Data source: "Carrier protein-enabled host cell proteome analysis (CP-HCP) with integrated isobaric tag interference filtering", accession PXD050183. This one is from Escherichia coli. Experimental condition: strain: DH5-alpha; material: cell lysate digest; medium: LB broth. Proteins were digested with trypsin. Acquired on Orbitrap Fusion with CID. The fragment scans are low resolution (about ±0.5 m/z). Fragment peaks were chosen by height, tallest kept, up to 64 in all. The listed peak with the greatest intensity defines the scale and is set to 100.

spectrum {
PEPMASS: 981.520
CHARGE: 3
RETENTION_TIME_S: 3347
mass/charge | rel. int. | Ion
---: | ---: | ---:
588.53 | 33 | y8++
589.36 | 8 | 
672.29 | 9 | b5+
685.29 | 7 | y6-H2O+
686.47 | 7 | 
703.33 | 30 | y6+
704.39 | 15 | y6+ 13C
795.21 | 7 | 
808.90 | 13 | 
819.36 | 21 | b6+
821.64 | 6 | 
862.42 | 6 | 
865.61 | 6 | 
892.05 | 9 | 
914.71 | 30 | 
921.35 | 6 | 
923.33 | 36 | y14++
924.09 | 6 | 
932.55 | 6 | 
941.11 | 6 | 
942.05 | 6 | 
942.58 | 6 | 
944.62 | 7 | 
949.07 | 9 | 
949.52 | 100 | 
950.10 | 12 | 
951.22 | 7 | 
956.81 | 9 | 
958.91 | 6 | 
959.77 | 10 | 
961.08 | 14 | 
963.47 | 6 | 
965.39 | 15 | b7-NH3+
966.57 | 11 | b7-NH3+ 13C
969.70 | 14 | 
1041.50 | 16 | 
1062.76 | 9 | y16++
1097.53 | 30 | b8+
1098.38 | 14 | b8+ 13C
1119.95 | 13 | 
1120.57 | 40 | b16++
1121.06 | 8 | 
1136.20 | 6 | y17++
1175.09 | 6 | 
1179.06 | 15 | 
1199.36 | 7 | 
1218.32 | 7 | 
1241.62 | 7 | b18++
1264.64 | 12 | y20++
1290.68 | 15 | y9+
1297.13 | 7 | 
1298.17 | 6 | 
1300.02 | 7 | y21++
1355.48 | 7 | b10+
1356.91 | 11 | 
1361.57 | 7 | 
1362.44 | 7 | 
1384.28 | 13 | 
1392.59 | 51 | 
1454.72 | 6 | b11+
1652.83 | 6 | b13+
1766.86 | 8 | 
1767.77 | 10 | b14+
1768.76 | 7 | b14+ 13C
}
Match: [TMT6plex]-NAGAEFYDQ[Deamidated]EVVVDK[TMT6plex]DQLVTSR [90%]
Modified residues: a TMT 6/10/11-plex tag on the N-terminus, deamidation on Q9 and a TMT 6/10/11-plex tag on K15
Monoisotopic mass: 2941.5075 Da
Cleavages seen: 11 of 21
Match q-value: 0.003
Protein: Protein/nucleic acid deglycase 2 (yhbO, P45470)
Residues: 133-154
Observed mass: 2941.538 Da
Order not fixed by the main ion series: G3-E5, Y7-D8, Q9-E10, K15-D16, Q17-L18, V19-R22